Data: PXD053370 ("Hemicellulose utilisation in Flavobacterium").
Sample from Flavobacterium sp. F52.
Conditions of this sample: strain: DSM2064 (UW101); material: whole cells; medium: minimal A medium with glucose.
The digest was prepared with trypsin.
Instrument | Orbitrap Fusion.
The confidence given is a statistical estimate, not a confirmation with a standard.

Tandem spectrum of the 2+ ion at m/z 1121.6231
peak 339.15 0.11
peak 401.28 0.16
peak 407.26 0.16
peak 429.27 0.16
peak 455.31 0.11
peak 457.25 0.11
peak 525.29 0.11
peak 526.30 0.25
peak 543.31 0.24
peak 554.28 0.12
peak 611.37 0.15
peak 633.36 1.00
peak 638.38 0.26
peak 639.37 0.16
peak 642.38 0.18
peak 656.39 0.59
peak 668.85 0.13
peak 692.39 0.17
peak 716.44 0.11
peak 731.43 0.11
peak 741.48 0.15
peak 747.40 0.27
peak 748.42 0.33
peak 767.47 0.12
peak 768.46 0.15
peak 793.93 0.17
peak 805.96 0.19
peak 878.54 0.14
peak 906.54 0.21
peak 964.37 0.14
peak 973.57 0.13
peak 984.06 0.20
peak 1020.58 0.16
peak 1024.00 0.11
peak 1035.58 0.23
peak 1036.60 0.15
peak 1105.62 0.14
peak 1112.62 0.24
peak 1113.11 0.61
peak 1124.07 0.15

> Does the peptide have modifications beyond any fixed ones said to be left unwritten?
None to report.

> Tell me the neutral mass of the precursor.
2241.232 Da, found by subtracting 1.00728 from the m/z and multiplying the difference by 2.

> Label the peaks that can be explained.
y3 +FIK = 407.26 | y5 +PE = 633.36 | y6 +N = 747.40 | y8 +LL = 973.57 | y11(2+) +EAY = 668.85 | y13(2+) +LH = 793.93 | y17(2+) = 1020.58 | b4 = 429.27 | b5 +N = 543.31 | b6 +I = 656.39 | b8 +LH = 906.54 | b9 +E = 1035.58 | b13(2+) = 748.42 | b5-H2O = 525.29 | b6-H2O = 638.38 | b6-NH3 = 639.37 | a4 = 401.28 | a8 = 878.54 | parent-H2O(2+) = 1112.62 | parent-NH3(2+) = 1113.11

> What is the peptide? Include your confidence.
#1 TTLINILHEAYLLNPEFIK 99%

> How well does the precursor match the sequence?
The computed m/z is 1121.6277; the error is therefore -4.1 ppm.

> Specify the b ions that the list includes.
b4, b5, b6, b8, b9 and b13.

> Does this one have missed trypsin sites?
No missed sites.

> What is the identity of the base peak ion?
Ion: y5. m/z: 633.36. Corresponds to the last 5 residues (PEFIK), charge 1+.